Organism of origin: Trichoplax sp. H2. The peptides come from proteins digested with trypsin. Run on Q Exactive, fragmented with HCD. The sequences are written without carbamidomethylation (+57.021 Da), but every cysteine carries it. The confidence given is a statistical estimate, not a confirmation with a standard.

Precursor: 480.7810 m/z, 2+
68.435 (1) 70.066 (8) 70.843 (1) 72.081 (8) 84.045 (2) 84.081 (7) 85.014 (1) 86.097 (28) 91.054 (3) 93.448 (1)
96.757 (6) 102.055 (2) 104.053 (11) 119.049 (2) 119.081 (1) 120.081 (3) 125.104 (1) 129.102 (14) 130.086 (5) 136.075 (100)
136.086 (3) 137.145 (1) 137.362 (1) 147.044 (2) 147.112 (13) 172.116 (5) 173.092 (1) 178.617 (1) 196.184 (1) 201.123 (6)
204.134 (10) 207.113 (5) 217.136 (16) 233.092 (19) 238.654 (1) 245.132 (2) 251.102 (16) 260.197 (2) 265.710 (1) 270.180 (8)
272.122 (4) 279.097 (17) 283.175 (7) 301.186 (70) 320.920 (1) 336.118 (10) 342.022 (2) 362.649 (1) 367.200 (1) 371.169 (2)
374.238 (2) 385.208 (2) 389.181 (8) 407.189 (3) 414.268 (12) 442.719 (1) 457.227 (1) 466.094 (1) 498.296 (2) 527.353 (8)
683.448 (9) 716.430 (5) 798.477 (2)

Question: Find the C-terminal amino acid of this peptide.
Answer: K, lysine.

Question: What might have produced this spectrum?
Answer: MLTQLNIK (very likely, 85%); another sequence or form (long shot, 15%)

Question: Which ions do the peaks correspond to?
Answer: 84.045 [immonium Q-NH3] | 84.081 [immonium K-NH3] | 86.097 [immonium L/I] | 104.053 [immonium M] | 129.102 [y1-H2O+] | 130.086 [y1-NH3+] | 147.112 [y1+] | 217.136 [a2+] | 245.132 [b2+] | 260.197 [y2+] | 374.238 [y3+] | 716.430 [y6+]
Another precursor seems to contribute: YDGVILPGK [z=2] - 204.134 [y2+] | 279.097 [b2+] | 301.186 [y3+] | 336.118 [b3+] | 414.268 [y4+] | 527.353 [y5+] | 683.448 [y7+] | 798.477 [y8+]